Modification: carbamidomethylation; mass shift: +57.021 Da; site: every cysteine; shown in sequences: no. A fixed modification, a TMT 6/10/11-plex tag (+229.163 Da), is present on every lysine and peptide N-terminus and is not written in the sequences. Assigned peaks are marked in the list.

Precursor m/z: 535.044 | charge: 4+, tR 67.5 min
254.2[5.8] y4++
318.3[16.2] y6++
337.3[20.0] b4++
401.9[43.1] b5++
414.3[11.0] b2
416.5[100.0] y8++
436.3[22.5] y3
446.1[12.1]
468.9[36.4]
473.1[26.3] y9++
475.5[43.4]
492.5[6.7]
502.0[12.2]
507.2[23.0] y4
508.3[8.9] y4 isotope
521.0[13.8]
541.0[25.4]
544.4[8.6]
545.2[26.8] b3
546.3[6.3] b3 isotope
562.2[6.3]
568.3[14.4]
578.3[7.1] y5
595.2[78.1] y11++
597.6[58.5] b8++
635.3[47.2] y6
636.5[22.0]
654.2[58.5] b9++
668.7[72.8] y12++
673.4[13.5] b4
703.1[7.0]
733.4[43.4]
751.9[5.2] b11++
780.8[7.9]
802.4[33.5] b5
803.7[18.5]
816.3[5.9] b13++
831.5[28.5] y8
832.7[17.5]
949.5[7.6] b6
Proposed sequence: LAMQEFMILPVGAANFR
Assignment confidence: very high
Modifications: only the fixed ones
Explained intensity: 71%
Cleavages seen: 11 of 16
Taxon: Homo sapiens
Precursor neutral mass: 2136.147 Da
Order not shown by the fragments: L1-A2, M7-I8, P10-V11, N15-R17

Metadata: Sample species: Homo sapiens. Sample details: material: cell line lysate. Digested with trypsin. The peptide ions were fragmented by CID; the mass spectrometer was Orbitrap Fusion. MS2 resolution: low (0.5 m/z tolerance).